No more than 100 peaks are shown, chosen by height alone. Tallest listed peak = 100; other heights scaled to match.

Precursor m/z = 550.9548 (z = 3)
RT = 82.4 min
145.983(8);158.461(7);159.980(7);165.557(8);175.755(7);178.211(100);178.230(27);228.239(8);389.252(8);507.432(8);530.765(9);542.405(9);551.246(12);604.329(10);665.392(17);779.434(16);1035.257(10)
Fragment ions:
| m/z | ion |
|---|---|
| 389.25 | y2 |
| 665.39 | y4 |
| 779.43 | y5 |
Candidates: {"ENLESWLNYLK[GG]K": "likely", "ENLESWLNYLKK[GG]": "unlikely"}
Positional isomers that this scan does not fully resolve.
Species: Homo sapiens; Measured neutral mass: 1649.843 Da

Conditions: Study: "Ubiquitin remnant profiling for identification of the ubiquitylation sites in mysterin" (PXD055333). Taxon: Homo sapiens. Sample conditions: strain: HEK293T; material: cells; genotype: mysterin ATPase mutant (K2426A/K2775A) overexpression; extract: K-ε-GG ubiquitin remnant peptide enrichment. Proteolytic enzyme: trypsin. Tandem mass spectra were obtained on Orbitrap Fusion Lumos by means of HCD fragmentation.